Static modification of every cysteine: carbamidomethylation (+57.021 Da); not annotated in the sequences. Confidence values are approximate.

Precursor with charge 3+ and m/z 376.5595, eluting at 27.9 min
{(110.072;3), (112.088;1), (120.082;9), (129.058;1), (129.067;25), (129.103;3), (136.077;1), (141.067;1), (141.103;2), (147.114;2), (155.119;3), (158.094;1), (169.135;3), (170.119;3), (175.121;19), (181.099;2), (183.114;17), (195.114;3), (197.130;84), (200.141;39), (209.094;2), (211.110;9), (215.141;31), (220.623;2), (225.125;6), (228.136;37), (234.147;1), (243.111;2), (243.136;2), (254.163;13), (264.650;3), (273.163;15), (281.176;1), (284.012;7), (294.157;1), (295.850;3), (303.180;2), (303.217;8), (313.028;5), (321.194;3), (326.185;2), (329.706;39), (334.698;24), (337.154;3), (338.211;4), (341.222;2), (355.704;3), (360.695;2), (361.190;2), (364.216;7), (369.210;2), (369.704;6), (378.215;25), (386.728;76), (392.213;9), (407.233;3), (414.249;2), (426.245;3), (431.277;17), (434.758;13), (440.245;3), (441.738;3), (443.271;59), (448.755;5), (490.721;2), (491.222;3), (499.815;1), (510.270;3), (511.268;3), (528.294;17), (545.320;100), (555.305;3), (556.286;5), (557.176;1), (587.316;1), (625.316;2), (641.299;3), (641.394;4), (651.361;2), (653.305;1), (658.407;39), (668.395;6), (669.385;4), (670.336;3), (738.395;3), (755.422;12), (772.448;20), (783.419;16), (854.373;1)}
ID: EILNINQKR
Estimated probability: 0.99
Modifications: none; Molecular formula: C48H86N16O15; Bond coverage: 8 of 8; Source protein: Complement C2 (C2, P06681); Position in protein: 394-402; Taxon: Homo sapiens; Measured neutral mass: 1126.657 Da
Matched peaks: [(175.121, "y1+ +R"), (303.217, "y2+ +K"), (431.277, "y3+ +Q"), (545.320, "y4+ +N"), (273.163, "y4++"), (658.407, "y5+ +I"), (329.706, "y5++"), (772.448, "y6+ +N"), (386.728, "y6++"), (443.271, "y7++ +L"), (295.850, "y7+++"), (499.815, "y8++ +I"), (243.136, "b2+ +EI"), (158.094, "y1-NH3+"), (414.249, "y3-NH3+"), (528.294, "y4-NH3+"), (264.650, "y4-NH3++"), (321.194, "y5-NH3++"), (755.422, "y6-NH3+"), (378.215, "y6-NH3++"), (434.758, "y7-NH3++"), (225.125, "b2-H2O+"), (338.211, "b3-H2O+"), (215.141, "a2+"), (200.141, "internal LN-CO"), (228.136, "internal LN"), (243.111, "internal NQ"), (341.222, "internal ILN"), (112.088, "immonium R-NH3")]

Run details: Sample organism: Homo sapiens. The protease used was trypsin. Peptide fragmentation: HCD.